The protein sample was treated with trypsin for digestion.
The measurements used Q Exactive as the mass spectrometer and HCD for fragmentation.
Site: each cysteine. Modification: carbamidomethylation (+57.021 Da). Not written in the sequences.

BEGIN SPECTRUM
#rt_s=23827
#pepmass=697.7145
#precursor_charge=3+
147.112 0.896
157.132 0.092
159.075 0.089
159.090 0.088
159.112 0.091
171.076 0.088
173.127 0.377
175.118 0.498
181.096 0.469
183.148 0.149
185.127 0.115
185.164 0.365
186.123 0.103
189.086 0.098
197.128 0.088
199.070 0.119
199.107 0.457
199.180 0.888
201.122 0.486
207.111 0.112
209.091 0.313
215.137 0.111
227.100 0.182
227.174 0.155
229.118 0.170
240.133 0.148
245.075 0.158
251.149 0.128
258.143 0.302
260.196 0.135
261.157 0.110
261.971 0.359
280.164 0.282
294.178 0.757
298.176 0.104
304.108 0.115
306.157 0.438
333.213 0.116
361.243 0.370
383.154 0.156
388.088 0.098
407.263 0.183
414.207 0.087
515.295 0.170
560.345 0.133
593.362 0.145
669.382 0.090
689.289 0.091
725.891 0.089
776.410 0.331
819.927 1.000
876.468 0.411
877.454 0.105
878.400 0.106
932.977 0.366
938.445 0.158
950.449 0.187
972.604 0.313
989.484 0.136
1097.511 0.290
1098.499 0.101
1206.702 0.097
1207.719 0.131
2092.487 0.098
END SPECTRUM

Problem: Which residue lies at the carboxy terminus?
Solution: Lysine (K)

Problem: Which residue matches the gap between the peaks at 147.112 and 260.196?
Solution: The gap is 113.084, which matches leucine or isoleucine (L/I), residue mass 113.084.

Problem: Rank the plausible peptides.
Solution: EPLLSTDESFAADKLITLK, probability 0.99

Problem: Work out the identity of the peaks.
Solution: 147.11 -> y1; 260.20 -> y2; 361.24 -> y3; 972.60 -> y9; 560.35 -> y10^2+; 1206.70 -> y11; 725.89 -> y13^2+; 776.41 -> y14^2+; 819.93 -> y15^2+; 876.47 -> y16^2+; 227.10 -> b2; 209.09 -> b2-18; 199.11 -> a2

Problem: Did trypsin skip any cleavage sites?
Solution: Number missed: 1, directly after K14.

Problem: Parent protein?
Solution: glutamyl aminopeptidase (TRIADDRAFT_63839, B3RUZ0, Trichoplax adhaerens), residues 165 to 183.

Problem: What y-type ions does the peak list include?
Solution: y1, y2, y3, y9, y10, y11, y13, y14, y15 and y16.